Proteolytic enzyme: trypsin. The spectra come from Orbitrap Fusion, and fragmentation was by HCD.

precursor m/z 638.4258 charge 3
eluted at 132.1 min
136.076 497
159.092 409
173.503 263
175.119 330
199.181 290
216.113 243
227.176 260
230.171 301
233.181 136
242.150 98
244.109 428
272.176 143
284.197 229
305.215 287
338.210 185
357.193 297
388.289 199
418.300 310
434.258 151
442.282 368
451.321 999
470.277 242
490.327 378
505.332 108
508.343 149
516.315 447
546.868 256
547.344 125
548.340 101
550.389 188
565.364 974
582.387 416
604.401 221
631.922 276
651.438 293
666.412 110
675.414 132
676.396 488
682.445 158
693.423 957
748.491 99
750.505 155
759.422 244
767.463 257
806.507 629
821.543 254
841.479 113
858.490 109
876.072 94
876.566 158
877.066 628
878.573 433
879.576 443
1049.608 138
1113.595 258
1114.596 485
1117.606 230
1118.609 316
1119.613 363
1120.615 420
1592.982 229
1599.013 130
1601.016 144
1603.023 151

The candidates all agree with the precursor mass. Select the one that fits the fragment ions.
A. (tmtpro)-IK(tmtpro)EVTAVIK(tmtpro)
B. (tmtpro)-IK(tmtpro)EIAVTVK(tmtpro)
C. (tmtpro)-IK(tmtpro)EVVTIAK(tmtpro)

(tmtpro)-IK(tmtpro)EIAVTVK(tmtpro), listed as B.

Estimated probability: 0.98
Peak annotations: 305.215 intact tag; 418.300 b1; 451.321 y1; 490.327 b3 2+; 546.868 b4 2+; 550.389 y2; 582.387 b5 2+; 631.922 b6 2+; 651.438 y3; 682.445 b7 2+; 748.491 y8 2+; 750.505 y4; 821.543 y5
Apparently also in the isolation window: (tmtpro)-ELPDVLER [z=2] - 175.119 y1; 516.315 y4; 547.344 b2; 759.422 b4; 841.479 y7; 858.490 b5